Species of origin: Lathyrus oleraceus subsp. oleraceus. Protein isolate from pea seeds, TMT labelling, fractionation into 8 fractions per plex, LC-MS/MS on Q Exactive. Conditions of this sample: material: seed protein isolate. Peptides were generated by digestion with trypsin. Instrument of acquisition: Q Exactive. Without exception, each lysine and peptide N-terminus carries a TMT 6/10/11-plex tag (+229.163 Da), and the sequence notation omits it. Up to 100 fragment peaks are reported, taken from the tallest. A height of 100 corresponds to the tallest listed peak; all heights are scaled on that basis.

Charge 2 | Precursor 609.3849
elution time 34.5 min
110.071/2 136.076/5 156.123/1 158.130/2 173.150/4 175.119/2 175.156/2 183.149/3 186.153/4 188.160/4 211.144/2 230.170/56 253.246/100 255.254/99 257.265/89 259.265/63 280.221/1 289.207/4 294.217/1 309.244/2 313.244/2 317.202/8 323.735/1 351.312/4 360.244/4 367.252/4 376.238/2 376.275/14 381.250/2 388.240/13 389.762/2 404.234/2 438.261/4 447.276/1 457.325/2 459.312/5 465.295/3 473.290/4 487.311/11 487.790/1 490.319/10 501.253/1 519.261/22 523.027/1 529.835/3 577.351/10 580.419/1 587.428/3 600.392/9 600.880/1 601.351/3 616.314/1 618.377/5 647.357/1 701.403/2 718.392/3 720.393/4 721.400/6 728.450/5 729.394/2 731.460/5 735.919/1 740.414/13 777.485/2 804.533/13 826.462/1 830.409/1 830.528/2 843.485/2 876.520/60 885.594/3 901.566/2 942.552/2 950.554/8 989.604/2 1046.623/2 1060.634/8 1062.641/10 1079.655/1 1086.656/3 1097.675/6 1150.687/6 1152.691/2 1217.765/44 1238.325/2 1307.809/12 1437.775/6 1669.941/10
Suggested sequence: SAVLQNK [0.90]
Elemental formula: C48[13C]8H98N12[15N]2O15
Monoisotopic mass: 1216.7545 Da
Error: +0.6 ppm
Matched intensity: 24%
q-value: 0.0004
Observed mass: 1216.755 Da
Peaks accounted for: 230.170 (tag ion), 289.207 (a1), 317.202 (b1), 360.244 (a2), 376.275 (y1), 388.240 (b2), 459.312 (a3), 473.290 (y2-NH3), 487.311 (b3), 490.319 (y2), 600.392 (b4), 601.351 (y3-NH3), 618.377 (y3), 728.450 (b5), 731.460 (y4), 830.528 (y5), 901.566 (y6), 1217.765 (p)